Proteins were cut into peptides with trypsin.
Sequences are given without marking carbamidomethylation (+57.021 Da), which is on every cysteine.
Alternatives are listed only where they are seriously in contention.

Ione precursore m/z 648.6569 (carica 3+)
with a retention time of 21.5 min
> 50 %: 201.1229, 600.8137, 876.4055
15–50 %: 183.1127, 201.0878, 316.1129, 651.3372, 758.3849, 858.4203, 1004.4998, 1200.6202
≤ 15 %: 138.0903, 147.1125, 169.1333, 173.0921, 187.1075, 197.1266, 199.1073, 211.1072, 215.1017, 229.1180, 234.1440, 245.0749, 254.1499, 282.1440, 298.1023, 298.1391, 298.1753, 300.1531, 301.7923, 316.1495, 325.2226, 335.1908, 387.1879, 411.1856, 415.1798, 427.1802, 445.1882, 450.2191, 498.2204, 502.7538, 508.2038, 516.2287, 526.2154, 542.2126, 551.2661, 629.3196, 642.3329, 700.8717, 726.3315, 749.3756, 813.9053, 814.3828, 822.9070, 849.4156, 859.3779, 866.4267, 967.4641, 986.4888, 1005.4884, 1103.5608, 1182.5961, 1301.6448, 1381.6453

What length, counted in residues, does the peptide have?
It contains 18 residues.

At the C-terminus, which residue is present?
Residue: lysine (K).

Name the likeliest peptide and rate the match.
EVAEDVTPVKPNNTDTSK (confidence 0.99)

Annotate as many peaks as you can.
876.4055 -> y8; 201.1229 -> a2; 600.8137 -> y11++; 1200.6202 -> y11; 858.4203 -> y16++; 651.3372 -> y12++; 758.3849 -> y14++; 316.1129 -> internal AED; 201.0878 -> internal AE; 1004.4998 -> y9; 282.1440 -> b3-H2O; 229.1180 -> b2; 822.9070 -> y15++; 325.2226 -> internal PVK; 502.7538 -> y9++; 335.1908 -> y3; 526.2154 -> b5-H2O; 211.1072 -> b2-H2O; 700.8717 -> y13++; 813.9053 -> y15-H2O++; 234.1440 -> y2; 169.1333 -> internal PV-CO; 173.0921 -> internal AE-CO; 197.1266 -> internal PV; 245.0749 -> internal ED; 215.1017 -> internal DV; 187.1075 -> internal DV-CO; 298.1753 -> internal VTP; 316.1495 -> internal DVT; 298.1023 -> internal AED-H2O; 415.1798 -> internal VAED; 147.1125 -> y1; 749.3756 -> y14-H2O++; 986.4888 -> y9-H2O; 1103.5608 -> y10; 199.1073 -> internal TP; 298.1391 -> internal DVT-H2O; 450.2191 -> y4; 300.1531 -> b3; 411.1856 -> b4-H2O; 551.2661 -> y5; 849.4156 -> y16-H2O++; 726.3315 -> b7-H2O; 859.3779 -> y8-NH3; 642.3329 -> y12-H2O++

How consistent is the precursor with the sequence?
The deviation from the calculated m/z of 648.6567 is +0.3 ppm.